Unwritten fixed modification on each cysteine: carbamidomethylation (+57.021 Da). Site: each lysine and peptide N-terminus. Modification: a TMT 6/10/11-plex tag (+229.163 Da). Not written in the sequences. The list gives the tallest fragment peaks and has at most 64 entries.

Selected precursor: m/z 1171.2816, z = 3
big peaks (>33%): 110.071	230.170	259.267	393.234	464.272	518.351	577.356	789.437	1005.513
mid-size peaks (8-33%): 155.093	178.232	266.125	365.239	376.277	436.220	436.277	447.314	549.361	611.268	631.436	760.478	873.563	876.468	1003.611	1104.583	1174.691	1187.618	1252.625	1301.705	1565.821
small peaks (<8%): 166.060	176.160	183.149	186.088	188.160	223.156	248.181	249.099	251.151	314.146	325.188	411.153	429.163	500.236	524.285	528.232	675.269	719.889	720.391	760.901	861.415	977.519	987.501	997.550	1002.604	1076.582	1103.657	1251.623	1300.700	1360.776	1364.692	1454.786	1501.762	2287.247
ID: YALPN(+0.98)SEVM(+15.99)IHQPLGGAQGQATEIEIAAK (98%)
Modifications: deamidation on N5 and oxidation on M9
Theoretical neutral mass: 3510.8434 Da
Mass error: -5.8 ppm
Intensity explained: 74%
Bonds covered: 19 of 28
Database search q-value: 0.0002
Species: Bacillus subtilis
Stretches of unproven order: P4-N5, Q12-Q20
Peak assignments:
- 577.356: b3
- 464.272: b2
- 230.170: intact tag
- 789.437: b5
- 1005.513: b7
- 518.351: y3
- 110.071: immonium H
- 393.234: b1
- 376.277: y1
- 1104.583: b8
- 447.314: y2
- 1187.618: b9-CH4SO
- 760.478: y5
- 631.436: y4
- 266.125: internal-HQ
- 873.563: y6
- 365.239: a1
- 549.361: a3
- 1174.691: y9
- 876.468: b6
- 436.277: a2
- 1565.821: b12-CH4SO
- 1364.692: b10
- 987.501: b7-H2O
- 1076.582: a8
- 524.285: internal-PLGGAQ
- 1251.623: b9
- 1501.762: b11
- 1103.657: y8
- 429.163: internal-PN(+0.98)SE
- 528.232: internal-PN(+0.98)SEV
- 314.146: internal-QGQ
- 1300.700: b10-CH4SO
- 977.519: a7
- 1002.604: y7
- 675.269: internal-PN(+0.98)SEVM(+15.99)
- 186.088: internal-QG
- 251.151: internal-IH
- 223.156: internal-IH-CO
- 325.188: internal-PLGG
- 997.550: y18-NH3++

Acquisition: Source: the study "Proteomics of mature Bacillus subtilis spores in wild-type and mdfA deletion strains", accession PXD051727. The sample under study is from Bacillus subtilis PY79. The sample: strain: PY79; material: mature spores; extract: high pH reversed-phase peptide fraction; fraction: 4. Protein digestion was performed with trypsin. Spectrometer: Orbitrap Fusion.